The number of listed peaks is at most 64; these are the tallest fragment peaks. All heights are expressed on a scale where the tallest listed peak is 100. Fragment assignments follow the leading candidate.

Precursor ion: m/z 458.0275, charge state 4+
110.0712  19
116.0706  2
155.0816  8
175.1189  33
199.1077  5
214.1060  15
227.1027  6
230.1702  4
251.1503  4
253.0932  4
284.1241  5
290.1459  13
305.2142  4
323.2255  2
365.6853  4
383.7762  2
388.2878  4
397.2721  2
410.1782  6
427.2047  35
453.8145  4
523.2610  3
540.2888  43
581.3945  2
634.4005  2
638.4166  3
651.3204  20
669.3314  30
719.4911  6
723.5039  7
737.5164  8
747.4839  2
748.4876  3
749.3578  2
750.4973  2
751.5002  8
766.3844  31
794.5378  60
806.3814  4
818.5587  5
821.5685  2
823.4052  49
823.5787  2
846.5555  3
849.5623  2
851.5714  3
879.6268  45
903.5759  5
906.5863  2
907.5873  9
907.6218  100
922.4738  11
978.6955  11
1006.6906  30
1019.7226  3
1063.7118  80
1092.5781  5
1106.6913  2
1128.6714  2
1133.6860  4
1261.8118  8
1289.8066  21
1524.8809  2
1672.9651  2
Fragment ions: y1 +R (175.12), y2 +D (290.15), y3 +H (427.20), y3²⁺ (214.11), y4 +L (540.29), y5 +E (669.33), y6 +P (766.38), y7 +G (823.41), y8 +V (922.47), y10 +GL (1092.58), b1 +[+304.2071]-K[+304.2071] (737.52), b2 +G (794.54), b3 +L (907.62), b4 +V (1006.69), b5 +G (1063.71), b7 +PE (1289.81), y3-NH3 (410.18), y4-NH3 (523.26), y5-H2O (651.32), y6-NH3 (749.36), y7-NH3 (806.38), a3 (879.63), a4 (978.70), a7 (1261.81), int. GP (155.08), int. PE-CO (199.11), int. PE (227.10), int. LH (251.15), int. HD (253.09), int. GPE (284.12), H immonium (110.07), intact tag (305.21)
Likeliest peptide: [+304.2071]-K[+304.2071]GLVGPELHDR
Match confidence: 0.99
Explained intensity: 87%
Cleavages seen: 10 of 10
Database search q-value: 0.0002
Protein: Plectin (Plec, P30427)
Position in protein: 3890-3900
Organism: Rattus norvegicus
Precursor neutral mass: 1828.081 Da
Residues the ladder does not order: none

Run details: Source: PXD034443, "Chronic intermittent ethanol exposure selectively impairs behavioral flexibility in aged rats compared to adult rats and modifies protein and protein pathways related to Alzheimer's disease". Derived from Rattus norvegicus. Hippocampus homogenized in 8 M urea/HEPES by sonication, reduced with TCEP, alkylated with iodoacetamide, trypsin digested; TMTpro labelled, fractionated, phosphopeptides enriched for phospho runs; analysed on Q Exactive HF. Conditions of this sample: material: hippocampus; time: young adult (8 weeks old at start); tmt mix: ethanol gavage and water gavage rats; fraction: 9. Digestion was done with trypsin. Source instrument: Q Exactive HF.